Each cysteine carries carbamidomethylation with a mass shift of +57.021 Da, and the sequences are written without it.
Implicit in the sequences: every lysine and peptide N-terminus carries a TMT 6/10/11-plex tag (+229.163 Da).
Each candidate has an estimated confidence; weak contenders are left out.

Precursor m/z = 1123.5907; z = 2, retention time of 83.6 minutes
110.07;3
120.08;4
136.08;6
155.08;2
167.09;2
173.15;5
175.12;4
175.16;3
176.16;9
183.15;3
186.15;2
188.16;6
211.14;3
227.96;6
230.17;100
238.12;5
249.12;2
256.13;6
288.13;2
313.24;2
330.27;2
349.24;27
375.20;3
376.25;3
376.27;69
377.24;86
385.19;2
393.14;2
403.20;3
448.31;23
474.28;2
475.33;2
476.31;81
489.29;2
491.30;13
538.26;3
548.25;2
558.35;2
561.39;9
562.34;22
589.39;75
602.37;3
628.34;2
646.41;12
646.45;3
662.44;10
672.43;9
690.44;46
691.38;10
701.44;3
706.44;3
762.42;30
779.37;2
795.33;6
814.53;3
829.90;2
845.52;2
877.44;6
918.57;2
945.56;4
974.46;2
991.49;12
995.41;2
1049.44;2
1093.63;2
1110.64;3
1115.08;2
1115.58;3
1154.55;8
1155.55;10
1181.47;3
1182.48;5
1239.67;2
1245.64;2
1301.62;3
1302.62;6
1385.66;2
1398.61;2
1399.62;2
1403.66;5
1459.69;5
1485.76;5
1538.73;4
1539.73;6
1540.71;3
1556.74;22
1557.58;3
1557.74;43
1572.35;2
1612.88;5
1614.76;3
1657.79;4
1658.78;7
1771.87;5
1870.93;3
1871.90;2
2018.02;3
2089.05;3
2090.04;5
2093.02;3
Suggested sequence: FVLTPGTFYNDAEADK (prob. 99%)
Mods: only the fixed ones
Monoisotopic mass: 2245.1672 Da
Mass error: -0.2 ppm
Intensity explained: 76%
Backbone bonds with an ion: 14 of 15
Measured neutral mass: 2245.167 Da
Interpreted peaks: 376.27 [y1], 491.30 [y2], 562.34 [y3], 691.38 [y4], 762.42 [y5], 877.44 [y6], 991.49 [y7], 1154.55 [y8], 1301.62 [y9], 1459.69 [y11], 1556.74 [y12], 1657.79 [y13], 377.24 [b1], 476.31 [b2], 589.39 [b3], 690.44 [b4], 945.56 [b7], 474.28 [y2-NH3], 974.46 [y7-NH3], 1538.73 [y12-H2O], 1539.73 [y12-NH3], 672.43 [b4-H2O], 349.24 [a1], 448.31 [a2], 561.39 [a3], 662.44 [a4], 1115.08 [precursor-NH3++], 155.08 [internal PG], 238.12 [internal TPG-H2O], 249.12 [internal TF], 256.13 [internal TPG], 393.14 [internal YND], 403.20 [internal PGTF], 120.08 [immonium F], 136.08 [immonium Y], 230.17 [intact tag], 1115.58 [precursor-NH3++ M+1], 1155.55 [y8 M+1], 1658.78 [y13 M+1]

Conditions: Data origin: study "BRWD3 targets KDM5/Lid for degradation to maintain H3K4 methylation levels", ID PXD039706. This one is from Drosophila melanogaster. The sample: material: embryos; time: 18-24 h after egg laying; extract: anti-HA immunoprecipitation; mixed conditions: BRWD3-HA IP and Oregon-R control IP, 3 replicates each. Protein cleavage by trypsin. Instrument used: Orbitrap Fusion. Fragmentation used: HCD.